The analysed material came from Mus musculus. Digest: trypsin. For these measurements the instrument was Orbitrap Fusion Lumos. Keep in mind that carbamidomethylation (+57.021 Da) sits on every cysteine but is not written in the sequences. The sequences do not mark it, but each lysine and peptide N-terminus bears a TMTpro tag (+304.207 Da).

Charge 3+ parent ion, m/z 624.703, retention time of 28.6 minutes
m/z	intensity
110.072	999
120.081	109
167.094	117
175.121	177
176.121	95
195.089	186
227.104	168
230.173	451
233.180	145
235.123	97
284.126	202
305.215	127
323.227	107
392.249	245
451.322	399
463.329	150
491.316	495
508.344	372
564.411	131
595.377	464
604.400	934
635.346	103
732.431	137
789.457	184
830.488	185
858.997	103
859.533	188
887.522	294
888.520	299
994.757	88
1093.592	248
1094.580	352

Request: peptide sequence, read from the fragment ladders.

The precursor ion at m/z 624.703 carries charge 3+, so its neutral mass is 1871.087 Da.

We read the y series from the C-terminus, starting from water plus a proton (19.018):
y1 451.322: +432.304 = K(+304.21)
y2 508.344: +57.022 = G
y3 595.377: +87.033 = S
y4 732.431: +137.054 = H
y5 789.457: +57.026 = G
y6 888.520: +99.063 = V
From the last y ion up to MH+: 983.57 = residues left unassigned

We read the b series from the N-terminus, starting from a proton (1.007):
b1 392.249: +391.242 = S with the terminal +304.21
b2 491.316: +99.067 = V
b3 604.400: +113.084 = L/I
b5 830.488: +226.088 = a gap that could be E + P
b6 887.522: +57.034 = G

From b 887.522, y 888.520 and the neutral mass: 97.06 = P

What the steps support is SVL[gap 226.088]GPVGHSGK; they leave the rest open. Leu and Ile weigh the same, so both are written L.

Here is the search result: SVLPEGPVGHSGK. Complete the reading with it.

226.088 Da is PE, whose residues add up to 226.095.
Its calculated mass is 1871.076 Da, and the precursor gives 1871.087.

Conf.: 99%
Fragment assignments: 110.072 = imm H, 167.094 = int GH-28, 195.089 = int GH, 227.104 = int PE, 284.126 = int PEG, 305.215 = intact tag, 392.249 = b1, 451.322 = y1, 491.316 = b2, 508.344 = y2, 595.377 = y3, 604.400 = b3, 732.431 = y4, 789.457 = y5, 830.488 = b5, 887.522 = b6, 888.520 = y6